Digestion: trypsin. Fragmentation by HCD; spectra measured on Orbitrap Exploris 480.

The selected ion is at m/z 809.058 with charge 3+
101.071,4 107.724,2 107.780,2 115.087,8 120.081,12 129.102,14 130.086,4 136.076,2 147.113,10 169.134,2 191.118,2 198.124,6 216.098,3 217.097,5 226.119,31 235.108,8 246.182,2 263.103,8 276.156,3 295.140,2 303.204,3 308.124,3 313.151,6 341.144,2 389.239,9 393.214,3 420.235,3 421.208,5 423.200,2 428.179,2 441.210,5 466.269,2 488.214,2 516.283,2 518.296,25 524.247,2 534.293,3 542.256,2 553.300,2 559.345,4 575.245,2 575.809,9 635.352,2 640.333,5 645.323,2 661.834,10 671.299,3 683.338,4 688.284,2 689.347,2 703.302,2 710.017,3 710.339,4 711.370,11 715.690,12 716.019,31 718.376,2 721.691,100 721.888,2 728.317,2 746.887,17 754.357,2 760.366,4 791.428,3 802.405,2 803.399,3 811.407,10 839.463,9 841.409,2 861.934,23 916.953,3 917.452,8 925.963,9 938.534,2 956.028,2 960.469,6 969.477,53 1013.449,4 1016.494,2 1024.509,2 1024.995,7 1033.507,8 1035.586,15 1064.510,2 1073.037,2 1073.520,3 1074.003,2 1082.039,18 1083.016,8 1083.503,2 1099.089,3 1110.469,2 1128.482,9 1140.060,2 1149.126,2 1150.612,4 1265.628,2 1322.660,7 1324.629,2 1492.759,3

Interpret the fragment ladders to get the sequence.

In neutral form, the 3+ precursor at m/z 809.058 has a mass of 2424.152 Da.

Beginning at water plus a proton (19.018), read the y ions from the C-terminus:
y1 147.113: +128.095 = K
y2 246.182: +99.069 = V
y3 303.204: +57.022 = G
y4 466.269: +163.065 = Y
y5 553.300: +87.031 = S
y6 640.333: +87.033 = S
y7 711.370: +71.037 = A
y8 839.463: +128.093 = K
y9 938.534: +99.071 = V
y10 1035.586: +97.052 = P
y11 1150.612: +115.026 = D
y12 1265.628: +115.016 = D
y13 1322.660: +57.032 = G
y15 1492.759: +170.099 = perhaps A + V, or G + L/I (order unknown)
Taking the last y ion from MH+ leaves 932.40 = residues not identified by this step

b ions read from the N-terminal end; the starting point is a proton (1.007):
b2 263.103: +262.096 = perhaps D + F, or M + M (order unknown)
b4 488.214: +225.111 = perhaps P + Q (order unknown)
b5 575.245: +87.031 = S
b6 703.302: +128.057 = Q

Between the cleavages of b 703.302 and y 1492.759, by the precursor mass: 230.11 = perhaps E + T, or M + V (order unknown)

From these steps alone: (262.096 Da)(225.111 Da)SQ(230.11 Da)(170.099 Da)GDDPVKASSYGVK.

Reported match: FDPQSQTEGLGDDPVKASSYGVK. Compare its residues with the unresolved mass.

262.096 Da is FD, whose residues add up to 262.095.
225.111 Da is PQ, whose residues add up to 225.111.
230.11 Da is TE, whose residues add up to 230.090.
170.099 Da is GL, whose residues add up to 170.106.
The whole peptide comes to 2424.144 Da, against 2424.152 measured.

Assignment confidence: firm
Ion assignments:
ion	m/z
Imm-Q	101.071
Imm-F	120.081
y1-H2O	129.102
y1-NH3	130.086
Imm-Y	136.076
y1	147.113
internal PQ-CO	198.124
internal QS	216.098
internal PQ	226.119
a2	235.108
y2	246.182
b2	263.103
internal PQS-H2O	295.140
y3	303.204
internal SYG	308.124
internal PQS	313.151
internal DPQ	341.144
y8++	420.235
internal DPQS	428.179
internal PQSQ	441.210
y4	466.269
b4	488.214
y10++	518.296
internal PQSQT	542.256
y5	553.300
b5	575.245
y11++	575.809
y6	640.333
y13++	661.834
internal PQSQTE	671.299
b6	703.302
y7	711.370
y14++	718.376
y21+++	721.691
y15++	746.887
y16-H2O++	802.405
y16++	811.407
y8	839.463
y17++	861.934
y18-H2O++	916.953
y18-NH3++	917.452
y18++	925.963
y9	938.534
y19-H2O++	960.469
y19++	969.477
y20-H2O++	1024.509
y20-NH3++	1024.995
y20++	1033.507
y10	1035.586
y21-H2O++	1073.037
y21-NH3++	1073.520
y21++	1082.039
y11	1150.612
y12	1265.628
y13	1322.660
y15	1492.759